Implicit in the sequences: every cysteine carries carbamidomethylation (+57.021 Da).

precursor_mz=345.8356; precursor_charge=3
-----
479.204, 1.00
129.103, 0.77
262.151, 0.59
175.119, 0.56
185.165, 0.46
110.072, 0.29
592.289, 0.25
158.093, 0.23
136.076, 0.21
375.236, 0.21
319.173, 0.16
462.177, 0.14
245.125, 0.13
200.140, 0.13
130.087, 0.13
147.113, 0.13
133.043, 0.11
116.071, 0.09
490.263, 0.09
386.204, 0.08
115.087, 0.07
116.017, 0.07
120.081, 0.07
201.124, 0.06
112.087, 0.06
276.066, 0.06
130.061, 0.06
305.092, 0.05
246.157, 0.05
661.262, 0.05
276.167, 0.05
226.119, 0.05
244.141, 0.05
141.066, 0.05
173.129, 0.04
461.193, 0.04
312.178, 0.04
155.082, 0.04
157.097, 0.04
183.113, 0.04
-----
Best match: AKADCDISR, probability 99%
Calculated monoisotopic mass: 1034.4815 Da
Precursor mass error: +3.4 ppm
Share of listed intensity explained: 34%
Bonds covered: 6 of 8
Protein match: Myosin phosphatase Rho-interacting protein (Mprip, P97434)
Neutral mass: 1034.485 Da
Identified fragments: 175.119 [y1]; 262.151 [y2]; 375.236 [y3]; 490.263 [y4]; 200.140 [b2]; 386.204 [b4]; 661.262 [b6]; 158.093 [y1-NH3]; 244.141 [y2-H2O]; 245.125 [y2-NH3]; 183.113 [b2-NH3]; 112.087 [immonium R-NH3]; 133.043 [immonium C(cam)]

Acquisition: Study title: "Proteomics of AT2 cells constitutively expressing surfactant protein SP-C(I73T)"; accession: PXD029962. Source organism: Mus musculus. Protein cleavage by trypsin. The mass spectrometer used was Q Exactive HF, with HCD as the fragmentation method.